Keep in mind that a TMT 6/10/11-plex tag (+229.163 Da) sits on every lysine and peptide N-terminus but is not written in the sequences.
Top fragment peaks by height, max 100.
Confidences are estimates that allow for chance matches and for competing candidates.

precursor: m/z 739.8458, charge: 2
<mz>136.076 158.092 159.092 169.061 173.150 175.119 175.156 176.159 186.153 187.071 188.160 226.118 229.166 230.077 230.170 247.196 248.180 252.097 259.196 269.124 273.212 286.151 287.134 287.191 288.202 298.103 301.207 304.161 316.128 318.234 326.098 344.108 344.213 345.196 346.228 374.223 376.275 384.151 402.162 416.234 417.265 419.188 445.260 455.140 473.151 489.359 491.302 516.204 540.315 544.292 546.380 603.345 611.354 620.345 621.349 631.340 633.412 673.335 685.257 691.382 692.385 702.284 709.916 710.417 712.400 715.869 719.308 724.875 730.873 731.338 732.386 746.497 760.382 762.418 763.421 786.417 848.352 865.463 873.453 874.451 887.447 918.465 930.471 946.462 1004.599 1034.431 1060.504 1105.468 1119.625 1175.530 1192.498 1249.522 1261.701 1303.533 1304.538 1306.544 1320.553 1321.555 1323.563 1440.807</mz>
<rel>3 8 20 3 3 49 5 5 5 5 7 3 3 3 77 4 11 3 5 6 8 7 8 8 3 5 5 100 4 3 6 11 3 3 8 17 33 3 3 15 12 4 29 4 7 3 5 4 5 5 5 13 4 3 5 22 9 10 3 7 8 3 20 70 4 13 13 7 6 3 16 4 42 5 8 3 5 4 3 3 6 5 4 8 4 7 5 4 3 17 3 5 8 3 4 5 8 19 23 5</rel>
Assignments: [(304.161, "y2"), (230.170, "tag ion"), (175.119, "y1"), (760.382, "b5"), (445.260, "b3"), (631.340, "b4"), (159.092, "immonium W"), (374.223, "b2"), (1175.530, "b8"), (732.386, "a5"), (719.308, "y5"), (603.345, "a4"), (417.265, "a3"), (158.092, "y1-NH3"), (346.228, "a2"), (287.191, "b1"), (287.134, "y2-NH3"), (946.462, "b6"), (1034.431, "y7"), (286.151, "y2-H2O"), (848.352, "y6"), (918.465, "a6"), (259.196, "a1"), (1060.504, "b7"), (316.128, "int(WE)"), (1105.468, "y8"), (516.204, "y4-NH3"), (419.188, "y3"), (702.284, "y5-NH3"), (402.162, "y3-NH3"), (731.338, "prec-NH3^2+"), (1192.498, "y9"), (230.077, "int(ND)")]
Top candidate: GSAWEWNDER
Confidence: confident, 99%
PTMs: only the fixed ones
Monoisotopic mass: 1477.6789 Da
Error: -1.2 ppm
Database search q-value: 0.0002
Residues whose order the peaks leave open: none

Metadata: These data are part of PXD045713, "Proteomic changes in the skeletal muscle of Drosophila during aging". The specimen is from Drosophila melanogaster. Sample conditions: run type: fraction series; strain: w1118; material: thorax (skeletal muscle), male; mixed conditions: age 1 week and 8 weeks; fraction: 10. For digestion, trypsin was used. Spectra from Orbitrap Fusion, fragmentation method HCD.